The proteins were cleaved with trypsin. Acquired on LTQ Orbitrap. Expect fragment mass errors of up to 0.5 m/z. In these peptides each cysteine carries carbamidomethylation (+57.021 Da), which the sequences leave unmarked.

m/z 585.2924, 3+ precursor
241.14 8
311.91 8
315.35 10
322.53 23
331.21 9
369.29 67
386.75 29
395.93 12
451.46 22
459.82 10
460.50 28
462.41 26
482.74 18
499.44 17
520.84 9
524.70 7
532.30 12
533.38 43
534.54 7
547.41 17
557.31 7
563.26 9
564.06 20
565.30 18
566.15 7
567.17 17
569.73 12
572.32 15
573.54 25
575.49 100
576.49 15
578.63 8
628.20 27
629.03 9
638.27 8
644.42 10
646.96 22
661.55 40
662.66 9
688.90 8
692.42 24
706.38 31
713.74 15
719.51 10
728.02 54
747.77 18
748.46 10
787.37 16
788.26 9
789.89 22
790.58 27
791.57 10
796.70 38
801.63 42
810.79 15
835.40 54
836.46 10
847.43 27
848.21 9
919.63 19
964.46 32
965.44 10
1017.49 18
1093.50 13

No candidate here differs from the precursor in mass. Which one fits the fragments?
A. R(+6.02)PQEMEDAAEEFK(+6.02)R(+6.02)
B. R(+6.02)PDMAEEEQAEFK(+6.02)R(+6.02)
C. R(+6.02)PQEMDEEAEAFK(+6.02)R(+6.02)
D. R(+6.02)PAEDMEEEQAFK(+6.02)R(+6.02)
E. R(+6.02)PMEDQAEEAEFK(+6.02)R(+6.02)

Option D, R(+6.02)PAEDMEEEQAFK(+6.02)R(+6.02). Series b and y, matched ions: 8 for A, 17 for B, 9 for C, 21 for D and 11 for E.

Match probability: 0.99
Matched peaks:
- y2, 315.35
- y3, 462.41
- y4, 533.38
- y5, 661.55
- y6, 790.58
- y6 2+, 395.93
- y7, 919.63
- y7 2+, 460.50
- y13 2+, 796.70
- b3, 331.21
- b5, 575.49
- b6, 706.38
- b7, 835.40
- b8, 964.46
- b8 2+, 482.74
- b9, 1093.50
- b11 2+, 646.96
- b5-H2O, 557.31
- b9 2+ or a5, 547.41
- b13 2+ or y13-H2O 2+, 787.37
- y4 iso1, 534.54
- b5 iso1, 576.49
- y5 iso1, 662.66
- y6 iso1, 791.57
- b7 iso1, 836.46
- b8 iso1, 965.44